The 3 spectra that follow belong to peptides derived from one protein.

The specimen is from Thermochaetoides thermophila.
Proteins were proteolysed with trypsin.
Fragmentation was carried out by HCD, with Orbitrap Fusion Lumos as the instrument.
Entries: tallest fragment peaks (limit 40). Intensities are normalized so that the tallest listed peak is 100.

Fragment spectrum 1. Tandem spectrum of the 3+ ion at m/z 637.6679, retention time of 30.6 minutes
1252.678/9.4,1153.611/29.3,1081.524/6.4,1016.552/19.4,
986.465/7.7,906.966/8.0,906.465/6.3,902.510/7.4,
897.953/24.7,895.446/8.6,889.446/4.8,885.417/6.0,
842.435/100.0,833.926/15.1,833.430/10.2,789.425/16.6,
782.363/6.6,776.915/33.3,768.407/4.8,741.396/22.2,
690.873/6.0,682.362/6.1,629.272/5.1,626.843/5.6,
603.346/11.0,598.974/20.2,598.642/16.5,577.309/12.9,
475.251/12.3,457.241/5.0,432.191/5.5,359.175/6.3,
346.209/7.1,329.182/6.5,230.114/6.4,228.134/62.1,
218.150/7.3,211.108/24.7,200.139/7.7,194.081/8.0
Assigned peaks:
m/z 218.150: y2 +AK
m/z 346.209: y3 +Q
m/z 475.251: y4 +E
m/z 603.346: y5 +K
m/z 789.425: y6 +W
m/z 902.510: y7 +I
m/z 1016.552: y8 +N
m/z 1153.611: y9 +H
m/z 577.309: y9++
m/z 1252.678: y10 +V
m/z 626.843: y10++
m/z 690.873: y11++ +Q
m/z 741.396: y12++ +T
m/z 776.915: y13++ +A
m/z 842.435: y14++ +M
m/z 906.465: y15++ +Q
m/z 228.134: b2 +VQ
m/z 359.175: b3 +M
m/z 895.446: b8
m/z 329.182: y3-NH3
m/z 457.241: y4-H2O
m/z 682.362: y11-NH3++
m/z 768.407: y13-NH3++
m/z 833.430: y14-H2O++
m/z 833.926: y14-NH3++
m/z 897.953: y15-NH3++
m/z 211.108: b2-NH3
m/z 200.139: a2
m/z 230.114: int(TQ)
m/z 432.191: int(QMAT)
m/z 906.966: y15++ iso1
Rank 1: VQMATQVHNIWKEQAK
Match probability: 0.99

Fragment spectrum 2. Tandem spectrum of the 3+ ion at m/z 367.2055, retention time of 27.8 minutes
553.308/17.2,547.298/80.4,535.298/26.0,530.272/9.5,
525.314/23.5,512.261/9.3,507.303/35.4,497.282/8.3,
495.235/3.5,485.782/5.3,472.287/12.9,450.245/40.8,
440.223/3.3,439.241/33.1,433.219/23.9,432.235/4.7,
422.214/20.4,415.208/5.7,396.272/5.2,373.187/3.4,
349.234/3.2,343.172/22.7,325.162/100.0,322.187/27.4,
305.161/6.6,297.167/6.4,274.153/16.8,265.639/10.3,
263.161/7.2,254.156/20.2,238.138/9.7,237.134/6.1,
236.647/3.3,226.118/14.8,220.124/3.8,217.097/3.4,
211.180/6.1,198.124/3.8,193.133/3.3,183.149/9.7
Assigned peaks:
m/z 322.187: y2 +FR
m/z 450.245: y3 +Q
m/z 547.298: y4 +P
m/z 274.153: y4++
m/z 485.782: y8++
m/z 343.172: b3 +EGR
m/z 440.223: b4 +P
m/z 553.308: b5 +I
m/z 305.161: y2-NH3
m/z 432.235: y3-H2O
m/z 433.219: y3-NH3
m/z 530.272: y4-NH3
m/z 265.639: y4-NH3++
m/z 325.162: b3-H2O
m/z 422.214: b4-H2O
m/z 535.298: b5-H2O
m/z 525.314: a5
m/z 198.124: int(PQ-CO)
m/z 226.118: int(PQ)
m/z 373.187: int(PQF)
Rank 1: EGRPIPQFR
Match probability: 0.99

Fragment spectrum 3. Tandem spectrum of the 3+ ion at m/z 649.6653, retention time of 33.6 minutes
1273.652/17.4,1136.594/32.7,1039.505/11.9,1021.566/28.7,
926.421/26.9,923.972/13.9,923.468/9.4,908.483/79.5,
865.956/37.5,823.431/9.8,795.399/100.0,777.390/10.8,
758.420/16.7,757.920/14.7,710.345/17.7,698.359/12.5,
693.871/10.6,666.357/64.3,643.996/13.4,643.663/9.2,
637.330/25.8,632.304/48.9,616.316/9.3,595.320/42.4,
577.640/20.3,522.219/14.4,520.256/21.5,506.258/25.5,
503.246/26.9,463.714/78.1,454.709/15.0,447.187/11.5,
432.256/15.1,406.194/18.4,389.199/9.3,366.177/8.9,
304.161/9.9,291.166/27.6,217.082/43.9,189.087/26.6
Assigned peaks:
m/z 304.161: y2 +ER
m/z 432.256: y3 +K
m/z 595.320: y4 +Y
m/z 666.357: y5 +A
m/z 795.399: y6 +E
m/z 908.483: y7 +L
m/z 1021.566: y8 +I
m/z 1136.594: y9 +D
m/z 1273.652: y10 +H
m/z 637.330: y10++
m/z 693.871: y11++ +L
m/z 757.920: y12++ +K
m/z 865.956: y14++ +SE
m/z 577.640: y14+++
m/z 923.468: y15++ +D
m/z 217.082: b2 +TD
m/z 926.421: b8
m/z 463.714: b8++
m/z 1039.505: b9 +I
m/z 520.256: b9++
m/z 777.390: y6-H2O
m/z 389.199: y6-H2O++
m/z 454.709: b8-H2O++
m/z 189.087: a2
m/z 643.663: precursor-H2O+++
m/z 643.996: precursor-NH3+++
m/z 366.177: int(LHD)
m/z 758.420: y12++ iso1
m/z 923.972: y15++ iso1
Rank 1: TDSEKLHDILEAYKER
Match probability: 0.99

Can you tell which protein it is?
Autophagy-related protein 6 (CTHT_0054680, G0SBT1, Chaetomium thermophilum).

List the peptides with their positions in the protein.
TDSEKLHDILEAYKER (109-124), EGRPIPQFR (220-228), VQMATQVHNIWKEQAK (286-301).

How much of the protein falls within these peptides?
The peptides include 41 of the 328 residues of the protein (12%).